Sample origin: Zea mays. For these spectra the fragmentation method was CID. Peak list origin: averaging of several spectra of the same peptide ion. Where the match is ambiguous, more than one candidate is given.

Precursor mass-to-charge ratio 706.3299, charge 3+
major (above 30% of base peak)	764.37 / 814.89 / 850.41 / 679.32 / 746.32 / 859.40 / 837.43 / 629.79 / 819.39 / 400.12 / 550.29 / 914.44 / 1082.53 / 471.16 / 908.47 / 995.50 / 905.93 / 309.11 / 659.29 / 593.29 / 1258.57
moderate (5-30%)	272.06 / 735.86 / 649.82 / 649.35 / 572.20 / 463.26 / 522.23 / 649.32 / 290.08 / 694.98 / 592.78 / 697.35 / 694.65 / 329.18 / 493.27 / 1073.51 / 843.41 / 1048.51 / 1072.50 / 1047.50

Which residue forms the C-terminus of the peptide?
Lysine, K.

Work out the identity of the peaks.
ion	m/z
y(4)	522.23
y(5)	659.29
y(6)	746.32
y(9)	1072.50
y(11)²⁺	629.79
y(12)²⁺	679.32
y(13)²⁺	735.86
y(14)²⁺	764.37
y(15)²⁺	814.89
y(16)²⁺	850.41
y(17)²⁺	914.44
b(2)	290.08
b(12)	1258.57
y(17)-NH3²⁺	905.93
b(2)-H2O	272.06
b(3)-H2O	400.12
b(4)-H2O	471.16
b(5)-H2O	572.20
y(9)+i	1073.51

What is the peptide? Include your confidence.
EC(cam)QATGIVGENVISHC(cam)QSK - 99%

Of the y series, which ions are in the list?
y4, y5, y6, y9, y11, y12, y13, y14, y15, y16 and y17.

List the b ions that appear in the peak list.
b2 and b12.

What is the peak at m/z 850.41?
The ion at m/z 850.41 is y(16)²⁺, corresponding to the last 16 residues (ATGIVGENVISHCQSK), charge 2+.